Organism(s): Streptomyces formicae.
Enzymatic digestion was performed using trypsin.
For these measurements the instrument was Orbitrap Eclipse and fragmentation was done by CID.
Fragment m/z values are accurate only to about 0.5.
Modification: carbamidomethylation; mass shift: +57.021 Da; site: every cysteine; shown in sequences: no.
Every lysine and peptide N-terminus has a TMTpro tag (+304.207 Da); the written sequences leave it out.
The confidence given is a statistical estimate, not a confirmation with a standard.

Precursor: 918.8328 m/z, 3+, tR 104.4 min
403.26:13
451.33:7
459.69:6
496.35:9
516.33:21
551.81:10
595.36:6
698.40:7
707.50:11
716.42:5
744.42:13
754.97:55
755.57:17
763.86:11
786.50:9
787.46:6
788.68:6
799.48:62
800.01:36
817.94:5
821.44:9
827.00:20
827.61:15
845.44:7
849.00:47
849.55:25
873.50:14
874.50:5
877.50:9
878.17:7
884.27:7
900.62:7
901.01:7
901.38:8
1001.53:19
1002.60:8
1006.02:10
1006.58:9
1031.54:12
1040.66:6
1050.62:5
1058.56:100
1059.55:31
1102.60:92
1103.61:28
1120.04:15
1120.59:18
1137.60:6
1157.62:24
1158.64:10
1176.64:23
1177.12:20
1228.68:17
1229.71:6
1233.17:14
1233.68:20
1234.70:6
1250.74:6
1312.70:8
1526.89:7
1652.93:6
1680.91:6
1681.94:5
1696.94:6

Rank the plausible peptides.
TANDDPLAPLTLAVGQEDLLLDR
Confidence in the match: confident

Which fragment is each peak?
m/z 1058.56: y9+
m/z 1102.60: b8+
m/z 799.48: b13++
m/z 754.97: b12-H2O++
m/z 849.00: b14++
m/z 1059.55: y9+ isotope
m/z 1103.61: b8+ isotope
m/z 1157.62: y10+
m/z 1176.64: b20++
m/z 516.33: y4+
m/z 827.00: y15++
m/z 1001.53: y8+
m/z 1228.68: y11+
m/z 1120.04: b19++
m/z 873.50: y7+
m/z 1233.17: b21++
m/z 744.42: y6+
m/z 403.26: y3+
m/z 1031.54: b7+
m/z 763.86: b12++
m/z 707.50: b11++
m/z 551.81: b8++
m/z 1158.64: y10+ isotope
m/z 1006.02: b17++
m/z 821.44: b5+
m/z 877.50: b15++
m/z 1312.70: b10+
m/z 901.38: b6-NH3+
m/z 1002.60: y8+ isotope
m/z 698.40: b11-H2O++
m/z 1526.89: b12+
m/z 1229.71: y11+ isotope
m/z 1696.94: b14+
m/z 1652.93: y15+
m/z 1040.66: y9-H2O+
m/z 874.50: y7+ isotope
m/z 817.94: y15-H2O++